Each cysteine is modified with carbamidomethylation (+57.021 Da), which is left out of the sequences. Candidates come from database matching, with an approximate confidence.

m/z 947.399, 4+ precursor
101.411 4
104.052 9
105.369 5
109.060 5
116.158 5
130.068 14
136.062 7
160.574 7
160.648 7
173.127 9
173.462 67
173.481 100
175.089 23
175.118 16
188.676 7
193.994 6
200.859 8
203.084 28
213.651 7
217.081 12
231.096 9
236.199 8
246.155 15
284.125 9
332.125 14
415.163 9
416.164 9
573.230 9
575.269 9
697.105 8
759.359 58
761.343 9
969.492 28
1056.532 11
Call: unassigned
Neutral mass: 3785.567 Da

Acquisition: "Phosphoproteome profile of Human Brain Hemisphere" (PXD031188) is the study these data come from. Species sampled: Homo sapiens. Conditions of this sample: material: brain, frontal cortex; hemisphere: left; extract: TiO2 phosphopeptide enrichment. Protease for the digest: trypsin. Note that the data were acquired on Orbitrap Fusion with HCD fragmentation.